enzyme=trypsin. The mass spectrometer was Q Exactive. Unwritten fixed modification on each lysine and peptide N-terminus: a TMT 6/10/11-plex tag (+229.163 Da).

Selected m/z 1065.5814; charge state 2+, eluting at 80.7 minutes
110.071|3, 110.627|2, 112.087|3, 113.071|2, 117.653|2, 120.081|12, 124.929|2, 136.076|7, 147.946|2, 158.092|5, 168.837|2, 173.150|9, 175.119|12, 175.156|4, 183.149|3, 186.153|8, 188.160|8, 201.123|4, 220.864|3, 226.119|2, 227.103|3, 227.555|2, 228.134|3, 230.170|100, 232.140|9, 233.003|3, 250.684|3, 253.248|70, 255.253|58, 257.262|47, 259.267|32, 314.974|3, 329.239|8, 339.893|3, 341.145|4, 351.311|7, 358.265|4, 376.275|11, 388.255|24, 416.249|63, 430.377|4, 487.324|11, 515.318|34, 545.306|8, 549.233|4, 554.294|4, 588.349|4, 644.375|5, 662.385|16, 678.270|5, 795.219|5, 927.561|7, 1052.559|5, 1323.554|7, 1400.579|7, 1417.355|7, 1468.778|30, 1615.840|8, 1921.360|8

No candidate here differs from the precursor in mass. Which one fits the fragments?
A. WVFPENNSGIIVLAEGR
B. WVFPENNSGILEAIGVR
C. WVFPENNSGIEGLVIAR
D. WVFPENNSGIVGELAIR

The peptide is WVFPENNSGIIVLAEGR (A). Counting the matched b and y ions gives 10 for A, 8 for B, 7 for C and 7 for D.

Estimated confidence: very high
Fragment matches: 112.087 -> imm. R-NH3; 120.081 -> imm. F; 158.092 -> y(1)-NH3; 175.119 -> y(1); 230.170 -> tag ion; 232.140 -> y(2); 341.145 -> internal-PEN; 388.255 -> a(1); 416.249 -> b(1); 487.324 -> a(2); 515.318 -> b(2); 545.306 -> y(5); 644.375 -> y(6); 662.385 -> b(3); 927.561 -> y(9); 1468.778 -> y(14); 1615.840 -> y(15)